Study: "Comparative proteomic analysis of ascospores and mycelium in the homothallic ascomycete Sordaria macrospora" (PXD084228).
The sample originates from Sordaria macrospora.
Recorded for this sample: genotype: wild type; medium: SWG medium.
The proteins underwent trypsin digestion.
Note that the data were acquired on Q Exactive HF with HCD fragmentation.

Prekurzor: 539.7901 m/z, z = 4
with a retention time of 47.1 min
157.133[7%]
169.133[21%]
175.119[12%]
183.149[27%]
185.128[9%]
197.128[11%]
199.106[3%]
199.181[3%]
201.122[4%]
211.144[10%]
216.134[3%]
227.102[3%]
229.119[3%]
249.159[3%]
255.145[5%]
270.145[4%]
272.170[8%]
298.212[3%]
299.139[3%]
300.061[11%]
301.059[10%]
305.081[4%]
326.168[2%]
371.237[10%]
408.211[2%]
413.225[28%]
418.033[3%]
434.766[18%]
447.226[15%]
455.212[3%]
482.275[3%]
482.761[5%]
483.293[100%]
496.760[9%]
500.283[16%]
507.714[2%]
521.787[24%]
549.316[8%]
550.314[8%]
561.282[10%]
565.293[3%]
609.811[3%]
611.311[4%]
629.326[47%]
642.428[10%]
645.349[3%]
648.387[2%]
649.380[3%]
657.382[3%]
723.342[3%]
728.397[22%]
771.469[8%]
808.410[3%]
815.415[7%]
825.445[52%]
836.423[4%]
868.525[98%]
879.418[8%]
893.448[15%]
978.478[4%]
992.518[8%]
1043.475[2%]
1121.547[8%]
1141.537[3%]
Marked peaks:
175.12: y1
272.17: y2
371.24: y3
500.28: y4
629.33: y5
728.40: y6
825.45: y7
413.23: y7++
836.42: b8
893.45: b9
447.23: b9++
992.52: b10
496.76: b10++
1121.55: b11
561.28: b11++
609.81: b12++
255.15: y2-NH3
482.28: y4-H2O
611.31: y5-H2O
808.41: y7-NH3
227.10: b2-NH3
216.13: a2
326.17: int. VEP
455.21: int. PVEE
Best match: DKHAAELAGVEPLPVEEVPR (confidence 99%)
PTMs: none; Formula: C95H154N26O31; Theoretical neutral mass: 2155.1273 Da; Intensity explained: 39%; Backbone bonds with an ion: 12 of 19; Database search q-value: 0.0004; Taxon: Sordaria macrospora; Measured neutral mass: 2155.131 Da; Residues the ladder does not order: D1-A8